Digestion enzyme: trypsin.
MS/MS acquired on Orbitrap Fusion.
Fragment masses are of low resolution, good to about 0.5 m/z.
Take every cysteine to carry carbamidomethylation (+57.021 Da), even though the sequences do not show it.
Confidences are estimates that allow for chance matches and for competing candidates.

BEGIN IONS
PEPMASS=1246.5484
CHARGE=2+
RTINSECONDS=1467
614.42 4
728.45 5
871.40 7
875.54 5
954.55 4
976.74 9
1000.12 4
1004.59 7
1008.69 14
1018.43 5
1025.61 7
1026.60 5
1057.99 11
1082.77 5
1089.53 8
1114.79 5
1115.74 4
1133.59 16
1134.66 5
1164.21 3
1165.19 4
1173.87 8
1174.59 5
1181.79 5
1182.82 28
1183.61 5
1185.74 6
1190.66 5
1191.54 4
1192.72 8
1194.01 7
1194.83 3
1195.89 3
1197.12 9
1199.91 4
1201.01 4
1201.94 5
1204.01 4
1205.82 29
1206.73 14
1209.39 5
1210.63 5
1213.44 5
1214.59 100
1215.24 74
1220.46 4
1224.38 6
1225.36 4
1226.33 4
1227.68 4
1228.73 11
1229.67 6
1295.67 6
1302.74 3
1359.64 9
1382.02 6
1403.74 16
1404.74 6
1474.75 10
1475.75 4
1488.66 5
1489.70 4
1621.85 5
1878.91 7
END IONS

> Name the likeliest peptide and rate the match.
1) TYLVHNFEEGGGVAM[Oxidation]GM[Oxidation]YNQDK - 99%

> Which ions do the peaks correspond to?
b13 1403.74, b9 1133.59, y18++ 1008.69, y19++ 1057.99, b14 1474.75, y13 1359.64, b21++ 1173.87, y9 1089.53, b8 1004.59, y17 1878.91, y7 871.40, b13 13C 1404.74, b7 875.54, b10 1190.66, y14 1488.66, b15 1621.85, y8 1018.43, b9 13C 1134.66, b6 728.45, y14 13C 1489.70, y11-H2O 1227.68, b10 13C 1191.54, b14 13C 1475.75, b5 614.42, y12 1302.74

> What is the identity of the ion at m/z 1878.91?
The signal at m/z 1878.91 is annotated y17: the last 17 residues (NFEEGGGVAMGMYNQDK), charge 1+.

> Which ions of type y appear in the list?
y7, y8, y9, y12, y13, y14, y17, y18 and y19.

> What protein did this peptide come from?
isocitrate dehydrogenase (NADP(+)) (IDH1, A0A9L0TM63), residues 393 to 414.

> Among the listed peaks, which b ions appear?
b5, b6, b7, b8, b9, b10, b13, b14, b15 and b21.